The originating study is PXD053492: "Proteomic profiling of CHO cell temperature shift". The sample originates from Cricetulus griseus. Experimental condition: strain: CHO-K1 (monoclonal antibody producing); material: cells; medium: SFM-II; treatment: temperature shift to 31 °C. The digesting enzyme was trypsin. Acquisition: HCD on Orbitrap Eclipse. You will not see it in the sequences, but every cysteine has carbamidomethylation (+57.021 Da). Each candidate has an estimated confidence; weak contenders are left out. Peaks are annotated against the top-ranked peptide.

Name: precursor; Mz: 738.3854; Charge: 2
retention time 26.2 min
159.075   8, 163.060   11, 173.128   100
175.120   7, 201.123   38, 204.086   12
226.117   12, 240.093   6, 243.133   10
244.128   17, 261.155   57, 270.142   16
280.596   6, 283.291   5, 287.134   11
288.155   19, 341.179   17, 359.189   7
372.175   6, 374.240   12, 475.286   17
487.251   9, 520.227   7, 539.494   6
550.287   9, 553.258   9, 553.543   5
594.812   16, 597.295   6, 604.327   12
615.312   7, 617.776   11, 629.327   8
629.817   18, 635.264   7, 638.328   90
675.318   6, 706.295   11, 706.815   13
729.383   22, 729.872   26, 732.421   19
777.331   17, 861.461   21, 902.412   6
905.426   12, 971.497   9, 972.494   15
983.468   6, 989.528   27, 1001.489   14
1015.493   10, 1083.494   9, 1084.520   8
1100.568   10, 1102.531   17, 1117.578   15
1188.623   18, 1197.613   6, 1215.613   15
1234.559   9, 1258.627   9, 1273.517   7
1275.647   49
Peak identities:
  261.155 y2 +NK
  374.240 y3 +I
  475.286 y4 +T
  604.327 y5 +E
  732.421 y6 +K
  861.461 y7 +E
  989.528 y8 +Q
  1117.578 y9 +Q
  1188.623 y10 +A
  594.812 y10++
  1275.647 y11 +S
  638.328 y11++
  201.123 b2 +SI
  288.155 b3 +S
  359.189 b4 +A
  487.251 b5 +Q
  615.312 b6 +Q
  1001.489 b9 +EKE
  1102.531 b10 +T
  1215.613 b11 +I
  244.128 y2-NH3
  971.497 y8-H2O
  972.494 y8-NH3
  1100.568 y9-NH3
  550.287 y9-H2O++
  1258.627 y11-NH3
  629.327 y11-H2O++
  629.817 y11-NH3++
  270.142 b3-H2O
  341.179 b4-H2O
  597.295 b6-H2O
  983.468 b9-H2O
  1084.520 b10-H2O
  1197.613 b11-H2O
  173.128 a2
  729.383 precursor-H2O++
  729.872 precursor-NH3++
  159.075 internal-SA
  287.134 internal-SAQ
Candidate: SISAQQEKETINK [near certain, 99%]
Modifications: none
Molecular formula: C61H106N18O24
Monoisotopic mass: 1474.7627 Da
Error: -4.4 ppm
Explained intensity: 78%
Backbone bonds with an ion: 10 of 12
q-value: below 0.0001
Precursor neutral mass: 1474.756 Da
Further peaks fit a co-eluting peptide: LEEAEKAADESER, charge 2, m/z 738.84; its peaks: y1 175.120, b2 243.133, b3 372.175, y5 635.264, y6 706.295, y7 777.331, y8 905.426